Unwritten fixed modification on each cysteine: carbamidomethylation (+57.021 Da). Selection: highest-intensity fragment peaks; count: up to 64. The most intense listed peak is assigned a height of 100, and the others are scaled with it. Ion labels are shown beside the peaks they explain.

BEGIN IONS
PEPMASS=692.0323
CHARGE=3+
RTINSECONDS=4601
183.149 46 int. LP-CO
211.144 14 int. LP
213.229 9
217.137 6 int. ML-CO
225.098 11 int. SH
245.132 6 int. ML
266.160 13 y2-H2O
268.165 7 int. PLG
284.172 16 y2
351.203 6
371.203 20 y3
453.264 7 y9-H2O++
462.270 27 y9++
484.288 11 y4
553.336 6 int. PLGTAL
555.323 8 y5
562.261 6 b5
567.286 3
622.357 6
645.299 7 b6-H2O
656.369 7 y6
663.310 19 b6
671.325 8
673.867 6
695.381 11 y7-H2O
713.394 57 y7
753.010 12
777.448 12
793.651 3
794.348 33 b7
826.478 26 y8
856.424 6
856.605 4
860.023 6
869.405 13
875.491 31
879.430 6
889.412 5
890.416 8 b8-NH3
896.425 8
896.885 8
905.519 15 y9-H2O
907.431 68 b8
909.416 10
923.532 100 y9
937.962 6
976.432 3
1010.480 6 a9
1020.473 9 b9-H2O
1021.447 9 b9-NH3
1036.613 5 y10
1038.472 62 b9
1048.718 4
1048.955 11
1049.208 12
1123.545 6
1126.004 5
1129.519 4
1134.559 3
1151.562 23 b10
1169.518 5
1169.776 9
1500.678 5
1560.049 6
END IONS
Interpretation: KGDFNTMLMLPLGTALSHK (confident)
Mods: none; Precursor error: -0.0 ppm; Explained intensity: 73%; Bond coverage: 13 of 18; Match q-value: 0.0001; Species: Dreissena polymorpha; Order not shown by the fragments: K1-N5, H18-K19

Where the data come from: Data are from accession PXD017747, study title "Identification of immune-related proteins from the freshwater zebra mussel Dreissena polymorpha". The sample was sourced from Dreissena polymorpha. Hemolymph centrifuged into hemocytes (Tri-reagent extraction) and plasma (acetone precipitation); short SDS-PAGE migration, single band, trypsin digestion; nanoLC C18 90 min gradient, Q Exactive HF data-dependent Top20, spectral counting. The digestion used trypsin. Data acquired on Q Exactive HF.